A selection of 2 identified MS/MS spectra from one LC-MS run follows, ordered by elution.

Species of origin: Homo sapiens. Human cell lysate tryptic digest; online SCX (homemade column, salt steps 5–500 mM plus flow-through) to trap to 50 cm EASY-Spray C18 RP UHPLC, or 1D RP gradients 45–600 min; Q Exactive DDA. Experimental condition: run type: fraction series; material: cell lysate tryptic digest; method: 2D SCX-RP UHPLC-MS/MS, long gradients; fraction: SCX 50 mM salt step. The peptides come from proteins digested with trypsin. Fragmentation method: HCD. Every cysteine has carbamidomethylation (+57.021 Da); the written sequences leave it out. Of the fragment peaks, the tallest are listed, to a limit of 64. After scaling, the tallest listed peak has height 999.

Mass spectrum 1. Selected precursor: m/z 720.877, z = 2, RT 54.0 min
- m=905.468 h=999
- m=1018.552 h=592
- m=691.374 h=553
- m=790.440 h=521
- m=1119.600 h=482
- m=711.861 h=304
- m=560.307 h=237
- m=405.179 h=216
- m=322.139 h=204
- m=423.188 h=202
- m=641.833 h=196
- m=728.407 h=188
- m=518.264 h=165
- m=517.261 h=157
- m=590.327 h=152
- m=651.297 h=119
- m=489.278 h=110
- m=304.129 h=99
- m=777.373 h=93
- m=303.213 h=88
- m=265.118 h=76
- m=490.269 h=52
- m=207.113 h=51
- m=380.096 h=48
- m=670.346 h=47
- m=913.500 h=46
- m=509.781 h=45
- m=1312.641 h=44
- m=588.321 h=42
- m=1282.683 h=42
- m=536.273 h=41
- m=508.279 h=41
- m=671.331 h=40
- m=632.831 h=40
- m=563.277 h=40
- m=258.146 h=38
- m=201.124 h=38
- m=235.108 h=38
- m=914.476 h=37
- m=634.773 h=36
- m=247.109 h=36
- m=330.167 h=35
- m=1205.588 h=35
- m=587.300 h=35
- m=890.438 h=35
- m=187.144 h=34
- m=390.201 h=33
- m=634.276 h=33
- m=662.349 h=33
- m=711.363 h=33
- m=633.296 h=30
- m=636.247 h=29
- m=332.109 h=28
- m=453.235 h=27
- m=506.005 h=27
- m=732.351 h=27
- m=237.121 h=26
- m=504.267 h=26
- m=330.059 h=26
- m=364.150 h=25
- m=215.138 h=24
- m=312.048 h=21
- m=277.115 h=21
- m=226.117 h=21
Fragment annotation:
ion	m/z
y2 +RK	303.213
y4 +GQ(deam)	489.278
y5 +T	590.327
y6 +T	691.374
y7 +V	790.440
y8 +D	905.468
y8^2	453.235
y9 +L	1018.552
y9^2	509.781
y10 +T	1119.600
y10^2	560.307
y11^2 +Y	641.833
y12^2 +G	670.346
b3 +TGY	322.139
b4 +T	423.188
b5 +L	536.273
b6 +D	651.297
y11-18^2	632.831
b3-18	304.129
b4-18	405.179
b5-18	518.264
b7-18	732.351
a5	508.279
p-18^2	711.861
internal-TL-28	187.144
internal-VT	201.124
internal-TL	215.138
internal-YT-28	237.121
internal-YT-18	247.109
internal-YT	265.118
internal-TLD	330.167
Matches: {"TGYTLDVTTGQ(deam)RK": "99%"}
Theoretical neutral mass: 1439.7256 Da; Measured neutral mass: 1439.739 Da

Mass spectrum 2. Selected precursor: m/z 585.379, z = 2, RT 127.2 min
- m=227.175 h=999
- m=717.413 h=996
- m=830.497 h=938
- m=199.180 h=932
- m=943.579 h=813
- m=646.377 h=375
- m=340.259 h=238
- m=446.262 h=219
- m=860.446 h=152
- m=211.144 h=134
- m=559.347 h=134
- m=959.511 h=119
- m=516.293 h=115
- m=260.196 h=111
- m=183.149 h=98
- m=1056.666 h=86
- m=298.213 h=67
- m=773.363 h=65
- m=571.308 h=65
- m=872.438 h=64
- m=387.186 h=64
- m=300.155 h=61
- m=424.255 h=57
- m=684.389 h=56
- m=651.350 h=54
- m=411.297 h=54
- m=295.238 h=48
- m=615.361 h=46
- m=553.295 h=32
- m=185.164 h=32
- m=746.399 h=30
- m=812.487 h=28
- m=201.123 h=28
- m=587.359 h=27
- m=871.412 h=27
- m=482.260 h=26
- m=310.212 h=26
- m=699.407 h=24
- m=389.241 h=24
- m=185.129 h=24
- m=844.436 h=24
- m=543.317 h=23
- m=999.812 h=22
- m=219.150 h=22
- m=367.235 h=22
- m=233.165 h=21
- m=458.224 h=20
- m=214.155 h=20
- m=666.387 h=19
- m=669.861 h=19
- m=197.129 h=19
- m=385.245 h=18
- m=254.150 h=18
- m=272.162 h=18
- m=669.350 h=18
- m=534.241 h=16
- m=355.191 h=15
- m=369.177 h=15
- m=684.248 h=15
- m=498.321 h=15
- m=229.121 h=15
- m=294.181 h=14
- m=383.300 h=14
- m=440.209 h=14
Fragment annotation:
ion	m/z
y2 +LK	260.196
y3 +Q(deam)	389.241
y4 +G	446.262
y5 +I	559.347
y6 +S	646.377
y7 +A	717.413
y8 +I	830.497
y9 +I	943.579
y10 +L	1056.666
b2 +LL	227.175
b3 +I	340.259
y7-18	699.407
y8-18	812.487
a2	199.180
internal-IA	185.129
internal-SI	201.123
internal-IAS-18	254.150
internal-IAS	272.162
internal-IIA	298.213
internal-IGQ(deam)	300.155
internal-IIAS	385.245
internal-SIGQ(deam)	387.186
internal-LIIA	411.297
Matches: {"LLIIASIGQ(deam)LK": "99%"}
Theoretical neutral mass: 1168.7431 Da; Measured neutral mass: 1168.743 Da